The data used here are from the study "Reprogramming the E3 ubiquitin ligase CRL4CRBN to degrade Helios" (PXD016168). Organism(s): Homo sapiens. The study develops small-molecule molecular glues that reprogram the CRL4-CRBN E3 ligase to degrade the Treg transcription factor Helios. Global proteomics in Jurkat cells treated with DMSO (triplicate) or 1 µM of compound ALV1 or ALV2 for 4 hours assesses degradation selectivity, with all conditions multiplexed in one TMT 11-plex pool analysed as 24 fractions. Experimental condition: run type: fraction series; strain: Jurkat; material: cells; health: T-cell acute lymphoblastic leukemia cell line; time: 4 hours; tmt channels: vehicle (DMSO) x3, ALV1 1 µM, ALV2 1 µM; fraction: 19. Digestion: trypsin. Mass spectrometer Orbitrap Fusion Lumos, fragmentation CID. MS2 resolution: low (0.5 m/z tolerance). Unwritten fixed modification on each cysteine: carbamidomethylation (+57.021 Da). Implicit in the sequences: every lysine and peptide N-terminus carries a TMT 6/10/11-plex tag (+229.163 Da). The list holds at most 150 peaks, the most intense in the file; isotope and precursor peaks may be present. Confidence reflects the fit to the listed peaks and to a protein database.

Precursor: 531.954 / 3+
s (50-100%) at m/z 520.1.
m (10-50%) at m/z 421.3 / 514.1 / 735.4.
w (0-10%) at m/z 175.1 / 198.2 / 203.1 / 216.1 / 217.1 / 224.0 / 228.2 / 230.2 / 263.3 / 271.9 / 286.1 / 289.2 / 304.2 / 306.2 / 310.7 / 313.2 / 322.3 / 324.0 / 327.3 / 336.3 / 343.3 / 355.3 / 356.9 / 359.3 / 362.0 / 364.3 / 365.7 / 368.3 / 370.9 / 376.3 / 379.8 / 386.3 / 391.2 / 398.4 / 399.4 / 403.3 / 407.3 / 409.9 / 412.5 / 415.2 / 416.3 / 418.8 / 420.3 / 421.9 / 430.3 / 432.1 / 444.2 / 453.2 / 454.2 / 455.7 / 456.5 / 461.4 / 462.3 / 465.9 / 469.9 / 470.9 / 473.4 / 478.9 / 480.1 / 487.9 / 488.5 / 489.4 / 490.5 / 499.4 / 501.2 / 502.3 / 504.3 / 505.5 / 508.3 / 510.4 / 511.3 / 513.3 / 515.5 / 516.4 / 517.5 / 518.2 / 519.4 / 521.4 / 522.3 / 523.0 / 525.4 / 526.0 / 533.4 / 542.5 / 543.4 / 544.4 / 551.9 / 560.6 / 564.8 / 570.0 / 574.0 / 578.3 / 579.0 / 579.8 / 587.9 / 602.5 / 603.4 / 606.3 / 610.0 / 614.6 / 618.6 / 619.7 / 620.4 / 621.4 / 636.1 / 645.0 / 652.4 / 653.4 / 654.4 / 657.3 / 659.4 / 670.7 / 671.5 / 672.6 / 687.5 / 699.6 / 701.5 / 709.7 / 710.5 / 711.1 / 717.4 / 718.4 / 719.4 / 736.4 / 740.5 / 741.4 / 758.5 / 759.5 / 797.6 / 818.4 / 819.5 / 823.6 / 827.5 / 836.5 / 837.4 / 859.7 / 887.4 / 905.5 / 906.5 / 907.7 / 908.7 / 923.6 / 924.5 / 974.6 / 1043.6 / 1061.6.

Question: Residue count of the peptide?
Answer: The peptide is 12 residues long.

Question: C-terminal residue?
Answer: Arginine (R)

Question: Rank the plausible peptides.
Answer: ILSQSTDSLNMR [0.99]

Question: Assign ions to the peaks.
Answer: b5++ (379.8), y7++ (418.8), y3 (420.3), b6-H2O++ (421.3), b2 (456.5), y8++ (462.3), b7-H2O++ (478.9), b7++ (487.9), b9-H2O++ (579.0), b9++ (587.9), y5 (620.4), y5 13C (621.4), b4 (671.5), b4 13C (672.6), b11++ (710.5), y6 (735.4), y6 13C (736.4), b5 (758.5), b5 13C (759.5), y7 (836.5), y7 13C (837.4), y8 (923.6), y8 13C (924.5)

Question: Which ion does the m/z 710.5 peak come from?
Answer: The peak at m/z 710.5 is the ion b11++, which here means the first 11 residues (ILSQSTDSLNM), charge 2+.